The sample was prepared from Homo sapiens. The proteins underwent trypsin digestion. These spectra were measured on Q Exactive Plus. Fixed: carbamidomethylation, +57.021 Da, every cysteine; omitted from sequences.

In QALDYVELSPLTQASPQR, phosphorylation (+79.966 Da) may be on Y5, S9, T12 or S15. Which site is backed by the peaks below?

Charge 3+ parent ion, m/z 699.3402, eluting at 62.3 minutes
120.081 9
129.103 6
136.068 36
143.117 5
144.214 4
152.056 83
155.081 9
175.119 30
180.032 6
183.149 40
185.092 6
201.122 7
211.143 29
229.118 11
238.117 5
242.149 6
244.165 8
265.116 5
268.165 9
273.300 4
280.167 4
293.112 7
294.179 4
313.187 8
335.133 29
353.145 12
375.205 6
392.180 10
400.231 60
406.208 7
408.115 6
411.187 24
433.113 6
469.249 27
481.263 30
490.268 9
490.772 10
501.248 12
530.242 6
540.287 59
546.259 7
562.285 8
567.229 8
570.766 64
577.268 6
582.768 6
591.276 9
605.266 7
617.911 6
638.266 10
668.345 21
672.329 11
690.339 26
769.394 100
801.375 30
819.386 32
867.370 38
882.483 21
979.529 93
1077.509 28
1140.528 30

Modification site S15, peptide QALDYVELSPLTQAS(+79.97)PQR. y4+ at 567.229 and y5+ at 638.266 can be explained by S15 but not by T12. Putting the modification on S15 matches y5+ at 638.266, y7+ at 867.370 and y9+ at 1077.509; putting it on S9 does not. S15 fits b7+ at 819.386, y7+ at 867.370 and y9+ at 1077.509; the alternative, Y5, fails to.

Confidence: 99%
Explained peaks:
175.119: y1+
400.231: y3+
567.229: y4+
638.266: y5+
867.370: y7+
1077.509: y9+
582.768: y10++
313.187: b3+
591.276: b5+
690.339: b6+
819.386: b7+
469.249: y4-H3PO4+
540.287: y5-H3PO4+
668.345: y6-H3PO4+
769.394: y7-H3PO4+
882.483: y8-H3PO4+
979.529: y9-H3PO4+
490.268: y9-H3PO4++
411.187: b4-NH3+
672.329: b6-H2O+
801.375: b7-H2O+
183.149: internal PL-CO
185.092: internal SP
201.122: internal LS
211.143: internal PL
229.118: internal LD
392.180: internal LDY
490.772: y9-H3PO4++ isotope